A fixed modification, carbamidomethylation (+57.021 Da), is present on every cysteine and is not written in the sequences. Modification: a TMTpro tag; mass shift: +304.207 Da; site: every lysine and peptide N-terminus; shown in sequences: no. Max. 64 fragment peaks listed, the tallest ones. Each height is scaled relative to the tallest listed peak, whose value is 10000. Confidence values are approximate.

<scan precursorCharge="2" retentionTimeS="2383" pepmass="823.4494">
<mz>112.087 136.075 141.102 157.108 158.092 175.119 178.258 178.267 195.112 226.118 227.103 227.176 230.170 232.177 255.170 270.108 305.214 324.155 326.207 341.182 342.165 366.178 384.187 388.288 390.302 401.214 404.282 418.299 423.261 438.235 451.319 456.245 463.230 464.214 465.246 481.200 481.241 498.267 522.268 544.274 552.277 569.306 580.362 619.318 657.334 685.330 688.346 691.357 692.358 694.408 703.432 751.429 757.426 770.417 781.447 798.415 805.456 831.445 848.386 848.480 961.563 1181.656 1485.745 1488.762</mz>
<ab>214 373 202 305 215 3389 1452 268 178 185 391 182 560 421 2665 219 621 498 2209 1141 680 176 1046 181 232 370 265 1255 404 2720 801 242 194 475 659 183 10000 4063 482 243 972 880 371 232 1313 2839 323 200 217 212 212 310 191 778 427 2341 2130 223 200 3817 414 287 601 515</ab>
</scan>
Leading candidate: CGYLPGNEK (0.99)
PTMs: only the fixed ones | Elemental formula: C60[13C]14H118N14[15N]4O21S | Calculated mass: 1644.8791 Da | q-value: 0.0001 | Taxon: Mus musculus | Order not fixed by the main ion series: none
Peak labels:
y5+ 848.48
b3+ 685.33
b4+ 798.42
a3+ 657.33
y1+ 451.32
a4+ 770.42
b1+ 465.25
intact tag 305.21
b2+ 522.27
y6+ 961.56
immonium Y 136.08
y2+ 580.36
y4+ 751.43
y8+ 1181.66
y5-NH3+ 831.45
y3+ 694.41

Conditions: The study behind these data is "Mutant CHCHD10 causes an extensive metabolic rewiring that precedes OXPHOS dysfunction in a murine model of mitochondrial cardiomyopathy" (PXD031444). Material from Mus musculus was analysed. Experimental condition: material: heart. Digest: trypsin. Mass spectrometer: Orbitrap Fusion Lumos. Fragmentation method: HCD.